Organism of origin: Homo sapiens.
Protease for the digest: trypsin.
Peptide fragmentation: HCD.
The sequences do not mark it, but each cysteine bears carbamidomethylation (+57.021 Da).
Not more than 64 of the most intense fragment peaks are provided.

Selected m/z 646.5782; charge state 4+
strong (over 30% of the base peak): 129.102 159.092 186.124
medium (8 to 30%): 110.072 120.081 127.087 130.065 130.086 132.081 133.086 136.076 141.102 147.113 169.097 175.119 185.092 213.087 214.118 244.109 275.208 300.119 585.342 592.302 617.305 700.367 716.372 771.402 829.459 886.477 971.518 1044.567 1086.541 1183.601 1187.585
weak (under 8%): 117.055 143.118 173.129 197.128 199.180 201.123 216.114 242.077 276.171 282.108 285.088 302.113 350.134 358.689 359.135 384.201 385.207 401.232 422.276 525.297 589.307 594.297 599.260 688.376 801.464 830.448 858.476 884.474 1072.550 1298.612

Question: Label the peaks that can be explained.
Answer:
147.113: y1 +K
275.208: y2 +K
422.276: y3 +F
585.342: y4 +Y
700.367: y5 +D
771.402: y6 +A
884.474: y7 +L
971.518: y8 +S
1086.541: y9 +D
1183.601: y10 +P
592.302: y10++
1298.612: y11 +D
214.118: b2 +NV
129.102: y1-H2O
130.086: y1-NH3
186.124: a2
173.129: SL-CO internal
185.092: DP-CO internal
197.128: VP internal
201.123: SL internal
213.087: DP internal
216.114: GW-CO internal
244.109: GW internal
276.171: FK internal
282.108: PDS-H2O internal
300.119: PDS internal
302.113: WD internal
350.134: ADY internal
359.135: GWD internal
401.232: PFR internal
617.305: PFRSE internal
716.372: PFRSEV internal
120.081: imm F
136.076: imm Y
159.092: imm W

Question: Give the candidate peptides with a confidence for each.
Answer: NVPFRSEVLGWDPDSLADYFKK - 0.99